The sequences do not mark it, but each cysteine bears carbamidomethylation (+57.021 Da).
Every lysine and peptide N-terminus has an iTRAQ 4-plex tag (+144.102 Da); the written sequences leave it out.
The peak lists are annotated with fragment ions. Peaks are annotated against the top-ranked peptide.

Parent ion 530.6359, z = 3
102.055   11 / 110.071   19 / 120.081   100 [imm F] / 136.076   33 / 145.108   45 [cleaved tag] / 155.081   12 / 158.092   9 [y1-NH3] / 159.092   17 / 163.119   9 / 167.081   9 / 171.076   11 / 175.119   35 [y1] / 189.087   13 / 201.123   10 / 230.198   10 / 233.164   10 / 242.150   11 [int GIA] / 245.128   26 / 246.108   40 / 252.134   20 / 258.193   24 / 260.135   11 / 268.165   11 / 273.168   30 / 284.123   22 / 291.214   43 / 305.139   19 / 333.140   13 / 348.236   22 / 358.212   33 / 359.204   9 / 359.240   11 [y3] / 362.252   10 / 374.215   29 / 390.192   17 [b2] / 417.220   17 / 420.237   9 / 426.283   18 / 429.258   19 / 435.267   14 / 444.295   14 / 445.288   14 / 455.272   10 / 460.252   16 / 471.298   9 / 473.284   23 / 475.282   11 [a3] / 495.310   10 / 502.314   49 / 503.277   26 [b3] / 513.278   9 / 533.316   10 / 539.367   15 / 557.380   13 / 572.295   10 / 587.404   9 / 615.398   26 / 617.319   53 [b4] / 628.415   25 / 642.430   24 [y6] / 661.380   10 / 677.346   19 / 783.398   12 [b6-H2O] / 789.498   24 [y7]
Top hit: MNLNPSFLGIALR
Chance of being right: 0.99
Lower-ranked matches: nothing close
PTMs: only the fixed ones; Molecular formula: C69[13C]3H120N19[15N]O18S; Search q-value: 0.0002; Organism: Mus musculus; Precursor neutral mass: 1588.886 Da

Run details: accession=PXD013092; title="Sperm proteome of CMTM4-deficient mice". Sample: Mus musculus. Conditions of this sample: material: sperm; itraq mix: Cmtm4 knockout and wild type. Protein cleavage by trypsin. Instrument: Q Exactive.